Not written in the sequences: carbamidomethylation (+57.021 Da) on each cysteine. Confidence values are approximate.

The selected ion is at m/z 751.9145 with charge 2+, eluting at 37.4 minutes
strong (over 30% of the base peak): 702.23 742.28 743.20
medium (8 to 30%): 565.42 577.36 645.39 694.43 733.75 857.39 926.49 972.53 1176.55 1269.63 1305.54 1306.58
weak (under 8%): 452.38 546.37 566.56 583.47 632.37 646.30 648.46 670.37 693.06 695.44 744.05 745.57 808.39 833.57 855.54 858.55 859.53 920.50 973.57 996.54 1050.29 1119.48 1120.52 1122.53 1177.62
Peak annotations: 565.42 (b5-H2O) | 566.56 (b5-H2O isotope) | 577.36 (y5) | 583.47 (b5) | 648.46 (y6) | 670.37 (b6) | 702.23 (y13^2) | 743.20 (parent-H2O^2) | 833.57 (y8) | 855.54 (b8) | 920.50 (y9) | 926.49 (b9) | 1122.53 (b11) | 1269.63 (b12)
Match: VLEQLSGQAPVFSK, confident
Monoisotopic mass: 1501.8140 Da; Precursor mass error: +0.3 ppm; Bond coverage: 7 of 13; Order not shown by the fragments: L2-L5, G7-Q8, P10-V11, S13-K14

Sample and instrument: The sample: organism: Glycine max. Peptides were produced with trypsin as the protease. Acquisition instrument: LTQ Orbitrap. Low-resolution MS/MS; allow 0.5 m/z on fragment masses.